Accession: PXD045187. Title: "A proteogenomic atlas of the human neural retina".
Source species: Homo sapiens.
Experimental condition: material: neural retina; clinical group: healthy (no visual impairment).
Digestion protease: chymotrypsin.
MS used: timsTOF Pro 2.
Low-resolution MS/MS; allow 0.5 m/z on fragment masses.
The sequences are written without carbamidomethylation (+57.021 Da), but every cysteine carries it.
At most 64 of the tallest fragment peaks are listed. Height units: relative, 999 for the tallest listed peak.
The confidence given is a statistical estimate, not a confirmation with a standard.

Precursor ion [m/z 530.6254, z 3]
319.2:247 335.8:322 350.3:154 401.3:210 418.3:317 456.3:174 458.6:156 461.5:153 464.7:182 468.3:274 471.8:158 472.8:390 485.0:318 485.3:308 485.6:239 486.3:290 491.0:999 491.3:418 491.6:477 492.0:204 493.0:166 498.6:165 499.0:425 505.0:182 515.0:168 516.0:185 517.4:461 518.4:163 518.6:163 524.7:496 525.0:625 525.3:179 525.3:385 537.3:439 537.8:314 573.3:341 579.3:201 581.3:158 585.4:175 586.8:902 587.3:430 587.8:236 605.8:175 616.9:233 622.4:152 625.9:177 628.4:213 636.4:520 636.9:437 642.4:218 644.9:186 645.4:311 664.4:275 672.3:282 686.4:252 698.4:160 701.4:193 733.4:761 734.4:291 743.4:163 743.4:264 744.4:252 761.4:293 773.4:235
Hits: {"ARGTKALMDEVVKAT": "99%"}
Formula: C67H120N20O22S
Mass error: -4.0 ppm
Share of listed intensity explained: 25%
Bond coverage: 7 of 14
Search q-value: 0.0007
Source protein: Phosphoglycerate kinase 1 (PGK1, P00558)
Residues: 349-363
Precursor neutral mass: 1588.854 Da
Order not shown by the fragments: A1-A6, K13-T15
Peaks accounted for:
  319.2 y3
  418.3 y4
  472.8 b9(2+)
  517.4 y5
  518.4 y5 M+1
  525.0 precursor-18(3+)
  537.3 b10(2+)
  585.4 b6
  586.8 b11(2+)
  636.4 b12(2+)
  698.4 b7
  761.4 y7